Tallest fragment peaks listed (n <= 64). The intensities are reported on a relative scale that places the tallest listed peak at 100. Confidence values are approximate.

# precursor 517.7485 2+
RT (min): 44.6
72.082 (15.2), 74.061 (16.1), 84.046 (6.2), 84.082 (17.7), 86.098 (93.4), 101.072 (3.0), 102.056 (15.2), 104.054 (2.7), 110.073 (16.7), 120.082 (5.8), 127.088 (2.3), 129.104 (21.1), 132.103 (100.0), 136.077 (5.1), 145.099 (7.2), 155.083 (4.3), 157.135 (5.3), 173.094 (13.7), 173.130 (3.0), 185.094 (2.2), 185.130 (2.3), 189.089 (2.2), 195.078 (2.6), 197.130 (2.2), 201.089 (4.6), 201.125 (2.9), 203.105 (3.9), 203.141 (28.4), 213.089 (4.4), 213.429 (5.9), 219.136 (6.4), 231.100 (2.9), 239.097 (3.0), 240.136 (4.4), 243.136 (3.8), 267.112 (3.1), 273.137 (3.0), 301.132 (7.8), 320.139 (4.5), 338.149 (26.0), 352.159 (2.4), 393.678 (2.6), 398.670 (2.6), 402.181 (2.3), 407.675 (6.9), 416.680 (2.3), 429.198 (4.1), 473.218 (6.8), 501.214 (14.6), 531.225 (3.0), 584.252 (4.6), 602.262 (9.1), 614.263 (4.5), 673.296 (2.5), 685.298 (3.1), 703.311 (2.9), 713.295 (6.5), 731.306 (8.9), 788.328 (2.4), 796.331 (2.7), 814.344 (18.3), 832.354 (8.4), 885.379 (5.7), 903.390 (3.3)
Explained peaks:
132.103: y(1) +L
203.141: y(2) +A
201.089: b(2) +AE
338.149: b(3) +H
501.214: b(4) +Y
602.262: b(5) +T
731.306: b(6) +E
832.354: b(7) +T
416.680: b(7)(2+)
903.390: b(8) +A
185.130: y(2)-H2O
320.139: b(3)-H2O
584.252: b(5)-H2O
713.295: b(6)-H2O
814.344: b(7)-H2O
407.675: b(7)-H2O(2+)
885.379: b(8)-H2O
173.094: a(2)
473.218: a(4)
703.311: a(6)
203.105: TE-CO internal
213.089: TE-H2O internal
231.100: TE internal
267.112: EH internal
273.137: HY-CO internal
301.132: HY internal
402.181: HYT internal
531.225: EHYT internal
74.061: immonium T
84.046: immonium E-H2O
86.098: immonium L/I
102.056: immonium E
110.073: immonium H
136.077: immonium Y
Putative peptide: AEHYTETAL
ID confidence: 0.99
Mods: none
Formula: C45H67N11O17
Bond coverage: 7 of 8
Source protein: SRSF protein kinase 1 (SRPK1, Q96SB4)
Residues: 114-122
Order not fixed by the main ion series: A1-E2

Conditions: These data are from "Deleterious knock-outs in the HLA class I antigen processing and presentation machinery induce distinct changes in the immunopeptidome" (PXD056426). The sample was sourced from Homo sapiens. Sample details: strain: HAP1; material: cultured cells; extract: HLA class I immunopeptides (W6/32 immunoprecipitation). The peptides under study were measured in the absence of a protease digestion step. Measured on Q Exactive HF (HCD).